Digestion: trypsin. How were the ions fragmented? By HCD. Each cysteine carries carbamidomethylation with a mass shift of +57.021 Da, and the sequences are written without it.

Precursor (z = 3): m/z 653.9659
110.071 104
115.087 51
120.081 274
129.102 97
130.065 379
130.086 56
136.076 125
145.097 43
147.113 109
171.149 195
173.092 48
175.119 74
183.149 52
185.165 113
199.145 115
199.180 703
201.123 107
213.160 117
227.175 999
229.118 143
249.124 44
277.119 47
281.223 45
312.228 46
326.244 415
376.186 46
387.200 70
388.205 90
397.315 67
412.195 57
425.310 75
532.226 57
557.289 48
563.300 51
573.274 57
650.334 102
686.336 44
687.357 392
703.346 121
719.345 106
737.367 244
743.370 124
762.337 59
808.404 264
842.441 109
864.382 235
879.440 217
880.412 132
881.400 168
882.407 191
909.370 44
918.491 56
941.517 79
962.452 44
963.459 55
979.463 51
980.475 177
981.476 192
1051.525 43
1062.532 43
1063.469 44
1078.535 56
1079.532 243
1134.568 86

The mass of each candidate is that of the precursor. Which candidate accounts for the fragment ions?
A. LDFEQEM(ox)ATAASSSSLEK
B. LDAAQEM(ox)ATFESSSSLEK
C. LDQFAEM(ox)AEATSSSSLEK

A, LDFEQEM(ox)ATAASSSSLEK. Matched b and y ions: 11 for A, 5 for B and 5 for C.

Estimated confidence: confident
Annotated peaks: y1 at 147.11; y5 at 563.30; y6 at 650.33; y7 at 737.37; y8 at 808.40; y9 at 879.44; y11 at 1051.53; b2 at 229.12; b3 at 376.19; b6 at 762.34; b7 at 909.37; y1-18 at 129.10; y1-17 at 130.09; y10-17 at 963.46; y12-64 at 1134.57; a2 at 201.12; immonium F at 120.08